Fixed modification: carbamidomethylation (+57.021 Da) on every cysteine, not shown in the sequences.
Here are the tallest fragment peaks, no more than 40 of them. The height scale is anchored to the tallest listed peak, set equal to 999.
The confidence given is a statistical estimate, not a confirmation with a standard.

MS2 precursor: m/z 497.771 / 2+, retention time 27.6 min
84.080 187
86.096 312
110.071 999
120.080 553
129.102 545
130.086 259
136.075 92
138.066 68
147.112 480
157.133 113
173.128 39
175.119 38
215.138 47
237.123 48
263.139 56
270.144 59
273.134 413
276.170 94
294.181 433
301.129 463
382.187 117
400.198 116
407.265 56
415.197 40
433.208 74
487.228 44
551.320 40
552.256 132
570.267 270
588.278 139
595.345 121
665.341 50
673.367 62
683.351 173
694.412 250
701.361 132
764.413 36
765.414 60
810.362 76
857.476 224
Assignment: HYVSTIFK
Confidence in the match: high
Mods: none
Molecular formula: C48H71N11O12
Bonds covered: 7 of 7
Species: Prevotella intermedia
Observed mass: 993.527 Da
Residues the ladder does not order: none
What each peak is: 110.071 is immonium H | 120.080 is immonium F | 129.102 is y1-H2O | 147.112 is y1 | 301.129 is b2 | 294.181 is y2 | 273.134 is a2 | 86.096 is immonium L/I | 570.267 is b5-H2O | 130.086 is y1-NH3 | 694.412 is y6 | 857.476 is y7 | 84.080 is immonium K-NH3 | 683.351 is b6-H2O | 588.278 is b5 | 701.361 is b6 | 595.345 is y5 | 382.187 is b3-H2O | 400.198 is b3 | 276.170 is y2-H2O | 136.075 is immonium Y | 673.367 is a6 | 263.139 is internal-YV | 407.265 is y3 | 215.138 is internal-TI | 487.228 is b4

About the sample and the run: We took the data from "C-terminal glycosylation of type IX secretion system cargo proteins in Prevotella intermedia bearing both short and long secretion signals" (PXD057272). Organism(s): Prevotella intermedia ATCC 25611 = DSM 20706. Experimental condition: strain: ATCC 25611; medium: brain-heart infusion and tryptic soy broth with hemin, vitamin K and cysteine; time: 24 h growth. Proteolysis: trypsin. Recorded on Orbitrap Fusion Lumos.